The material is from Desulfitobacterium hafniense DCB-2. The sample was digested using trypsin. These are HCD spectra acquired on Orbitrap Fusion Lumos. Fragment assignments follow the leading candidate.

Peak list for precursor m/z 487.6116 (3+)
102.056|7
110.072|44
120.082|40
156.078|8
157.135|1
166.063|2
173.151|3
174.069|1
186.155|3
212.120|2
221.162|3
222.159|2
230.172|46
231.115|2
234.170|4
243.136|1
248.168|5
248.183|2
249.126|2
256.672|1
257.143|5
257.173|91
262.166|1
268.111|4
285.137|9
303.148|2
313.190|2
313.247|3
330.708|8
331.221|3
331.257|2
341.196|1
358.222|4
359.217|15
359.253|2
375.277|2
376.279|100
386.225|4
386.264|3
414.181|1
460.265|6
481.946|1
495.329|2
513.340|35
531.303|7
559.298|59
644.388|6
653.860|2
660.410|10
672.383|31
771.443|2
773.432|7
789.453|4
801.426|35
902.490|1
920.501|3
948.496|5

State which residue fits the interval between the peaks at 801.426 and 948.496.
The gap equals 147.070 and corresponds to phenylalanine (F), which has a residue mass of 147.068.

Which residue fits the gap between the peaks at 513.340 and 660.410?
The interval measures 147.070 and matches phenylalanine (F), residue mass 147.068.

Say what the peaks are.
E immonium: 102.056
H immonium: 110.072
F immonium: 120.082
tag ion: 230.172
LE internal: 243.136
FH-CO internal: 257.143
y2++: 257.173
FH internal: 285.137
y3++: 330.708
a1: 331.221
b1: 359.217
y1-NH3: 359.253
y1: 376.279
y4-H2O++: 386.225
EFH internal: 414.181
a2: 460.265
y2-H2O: 495.329
y2: 513.340
a3: 531.303
b3: 559.298
a4: 644.388
y3: 660.410
b4: 672.383
y4-H2O: 771.443
a5: 773.432
y4: 789.453
b5: 801.426
a6: 920.501
b6: 948.496

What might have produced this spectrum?
- (tmt)-EEALEFHK(tmt) [0.99]

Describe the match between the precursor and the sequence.
The mass error is +3.6 ppm, as the calculated m/z is 487.6098.

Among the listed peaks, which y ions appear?
y1, y2, y3 and y4.

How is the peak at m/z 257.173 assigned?
Assignment for m/z 257.173: y2++, i.e. the last 2 residues (HK), charge 2+.

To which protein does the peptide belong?
Malate dehydrogenase (Oxaloacetate-decarboxylating) (NADP(+)) (Dhaf_3085, B8G047), residues 9 to 16.